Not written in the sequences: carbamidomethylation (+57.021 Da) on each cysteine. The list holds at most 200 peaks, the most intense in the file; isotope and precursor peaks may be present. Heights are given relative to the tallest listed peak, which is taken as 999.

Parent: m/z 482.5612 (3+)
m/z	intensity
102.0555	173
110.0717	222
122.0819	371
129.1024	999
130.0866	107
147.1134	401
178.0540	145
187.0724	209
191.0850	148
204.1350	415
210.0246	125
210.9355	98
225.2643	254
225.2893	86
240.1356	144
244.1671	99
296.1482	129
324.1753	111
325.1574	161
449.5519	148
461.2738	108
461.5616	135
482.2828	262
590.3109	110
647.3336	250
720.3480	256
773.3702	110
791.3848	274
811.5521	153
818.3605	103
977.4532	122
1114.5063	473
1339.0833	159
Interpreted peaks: 147.1134 y1 +K, 204.1350 y2 +G, 461.2738 y4 +EK, 590.3109 y5 +E, 647.3336 y6 +G, 324.1753 y6++, 791.3848 y8 +GS, 977.4532 y10 +GE, 1114.5063 y11 +H, 129.1024 y1-H2O, 130.0866 y1-NH3, 773.3702 y8-H2O, 191.0850 a2, 187.0724 int(GE), 102.0555 imm. E, 110.0717 imm. H
Sequence: M[Oxidation]ALHGEGSGEEKGK, 95%
Modifications: oxidation on M1
Molecular formula: C58H96N18O23S
Theoretical neutral mass: 1444.6616 Da
Precursor error: +0.1 ppm
Intensity explained: 60%
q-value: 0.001
Cleavage: one end was not made by the enzyme
Order taken from the database: M1-L3, G5-E6, G7-S8, E11-K12

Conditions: The study's record names Chlamydomonas reinhardtii and Saccharomyces cerevisiae. Conditions of this sample: material: cell lysate; medium: full medium with 2% glucose; extract: GFP-Trap co-immunoprecipitation, on-bead tryptic digest. Digest: trypsin. MS instrument: Q Exactive HF. Fragments with a clear isotope pattern were recalculated as singly charged ions.